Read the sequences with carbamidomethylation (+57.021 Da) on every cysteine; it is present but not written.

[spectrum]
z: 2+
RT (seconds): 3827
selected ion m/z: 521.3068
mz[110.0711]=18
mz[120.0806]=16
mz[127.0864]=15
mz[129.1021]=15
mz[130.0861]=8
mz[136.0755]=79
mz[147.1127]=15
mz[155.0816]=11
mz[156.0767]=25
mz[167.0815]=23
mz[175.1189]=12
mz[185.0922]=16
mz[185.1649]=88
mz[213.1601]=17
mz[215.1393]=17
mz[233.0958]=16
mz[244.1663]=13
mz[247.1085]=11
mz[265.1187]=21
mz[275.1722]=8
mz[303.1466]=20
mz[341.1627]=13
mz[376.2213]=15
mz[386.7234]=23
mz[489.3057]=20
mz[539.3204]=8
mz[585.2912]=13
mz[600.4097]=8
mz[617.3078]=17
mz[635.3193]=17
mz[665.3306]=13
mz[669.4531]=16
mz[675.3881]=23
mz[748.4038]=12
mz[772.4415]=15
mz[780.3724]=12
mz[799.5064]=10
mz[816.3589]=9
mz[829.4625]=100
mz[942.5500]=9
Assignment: VIGPWIQTK, very high
PTMs: none; Chemical formula: C50H80N12O12; Theoretical neutral mass: 1040.6019 Da; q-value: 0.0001; Protein: Alpha-actinin-1 (ACTN1, P12814); Measured neutral mass: 1040.599 Da
What each peak is: y1 +K 147.11; y3 +QT 376.22; y4 +I 489.31; y5 +W 675.39; y6 +P 772.44; y6²⁺ 386.72; y7 +G 829.46; y8 +I 942.55; b2 +VI 213.16; y1-H2O 129.10; y1-NH3 130.09; a2 185.16; int. GP-CO 127.09; int. GP 155.08; int. GPW 341.16

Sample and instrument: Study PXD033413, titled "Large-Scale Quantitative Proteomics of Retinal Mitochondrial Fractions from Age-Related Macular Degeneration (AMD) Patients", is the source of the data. The sample is from Homo sapiens. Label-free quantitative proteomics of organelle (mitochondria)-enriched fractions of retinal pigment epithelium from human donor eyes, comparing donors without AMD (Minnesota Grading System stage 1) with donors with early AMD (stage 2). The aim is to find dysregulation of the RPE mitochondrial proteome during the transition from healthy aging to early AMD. Sample conditions: material: retinal pigment epithelium, organelle-enriched fraction; clinical group: no AMD (Minnesota Grading System stage 1). Cleaved with trypsin. The instrument was Orbitrap Fusion Lumos.